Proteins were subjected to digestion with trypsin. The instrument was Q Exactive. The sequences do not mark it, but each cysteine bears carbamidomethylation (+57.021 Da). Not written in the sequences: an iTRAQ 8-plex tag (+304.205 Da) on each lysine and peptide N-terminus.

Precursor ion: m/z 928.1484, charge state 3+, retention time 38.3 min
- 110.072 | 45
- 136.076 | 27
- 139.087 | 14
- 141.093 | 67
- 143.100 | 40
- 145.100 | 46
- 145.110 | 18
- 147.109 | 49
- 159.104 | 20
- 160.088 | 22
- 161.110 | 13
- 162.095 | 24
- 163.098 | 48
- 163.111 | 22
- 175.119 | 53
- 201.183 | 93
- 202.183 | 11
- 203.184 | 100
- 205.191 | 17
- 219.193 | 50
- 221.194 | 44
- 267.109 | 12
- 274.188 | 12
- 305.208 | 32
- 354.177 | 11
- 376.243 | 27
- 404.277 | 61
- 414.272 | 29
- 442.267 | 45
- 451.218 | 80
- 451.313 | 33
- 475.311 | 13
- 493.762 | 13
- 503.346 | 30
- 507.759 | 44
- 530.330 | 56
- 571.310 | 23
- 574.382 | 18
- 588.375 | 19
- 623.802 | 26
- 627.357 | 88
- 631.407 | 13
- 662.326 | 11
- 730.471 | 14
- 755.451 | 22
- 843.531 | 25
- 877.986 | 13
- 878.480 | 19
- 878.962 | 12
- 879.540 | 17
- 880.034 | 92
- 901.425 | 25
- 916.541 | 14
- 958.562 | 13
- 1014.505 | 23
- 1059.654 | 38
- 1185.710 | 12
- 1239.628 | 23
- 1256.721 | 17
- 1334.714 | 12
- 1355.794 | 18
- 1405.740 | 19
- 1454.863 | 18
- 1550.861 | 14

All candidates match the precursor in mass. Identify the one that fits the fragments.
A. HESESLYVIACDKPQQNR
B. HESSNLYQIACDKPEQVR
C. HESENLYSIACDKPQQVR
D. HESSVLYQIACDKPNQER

C

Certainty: confident
Fragment annotation: y1 +R (175.12) | y2 +V (274.19) | y5 +PQQ (627.36) | y6 +K (1059.65) | y6++ (530.33) | y8 +CD (1334.71) | y9 +A (1405.74) | b1 +H (442.27) | b2 +E (571.31) | b5 +SEN (901.43) | b5++ (451.22) | b6 +L (1014.51) | b6++ (507.76) | b8-H2O++ (623.80) | a1 (414.27) | int PQQ (354.18) | imm H (110.07) | imm Y (136.08)